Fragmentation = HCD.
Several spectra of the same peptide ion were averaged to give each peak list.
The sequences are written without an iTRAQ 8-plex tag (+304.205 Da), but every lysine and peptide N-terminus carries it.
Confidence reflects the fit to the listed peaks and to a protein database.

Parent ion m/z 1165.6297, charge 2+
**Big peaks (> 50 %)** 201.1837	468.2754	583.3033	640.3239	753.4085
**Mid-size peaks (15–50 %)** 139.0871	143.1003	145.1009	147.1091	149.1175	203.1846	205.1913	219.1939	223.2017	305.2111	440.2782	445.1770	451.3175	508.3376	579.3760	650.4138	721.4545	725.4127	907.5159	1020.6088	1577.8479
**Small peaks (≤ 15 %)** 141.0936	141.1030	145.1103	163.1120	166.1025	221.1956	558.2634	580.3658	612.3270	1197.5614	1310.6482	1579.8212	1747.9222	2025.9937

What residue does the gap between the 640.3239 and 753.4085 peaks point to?
Here the gap is 113.0846, a match for leucine or isoleucine (L/I) with its residue mass of 113.0841.

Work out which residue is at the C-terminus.
Lysine, i.e. K.

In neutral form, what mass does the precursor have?
2329.245 Da, where the mass equals 2 times (m/z − 1.00728).

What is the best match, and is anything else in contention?
- YN[Deamidated]GIPSMEILGEAAAGK (firm)

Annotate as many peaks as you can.
cleaved tag at 305.21; a_1 at 440.28; internal PSME at 445.18; y_1 at 451.32; b_1 at 468.28; y_2 at 508.34; internal PSMEI at 558.26; y_3 at 579.38; b_2 at 583.30; a_3 at 612.33; b_3 at 640.32; y_4 at 650.41; y_5 at 721.45; a_4 at 725.41; b_4 at 753.41; y_7 at 907.52; y_8 at 1020.61; b_8 at 1197.56; b_9 at 1310.65; y_13 at 1577.85

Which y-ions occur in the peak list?
y1, y2, y3, y4, y5, y7, y8 and y13.

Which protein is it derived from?
Multidrug resistance protein MdtF (mdtF, P37637), residues 817 to 833.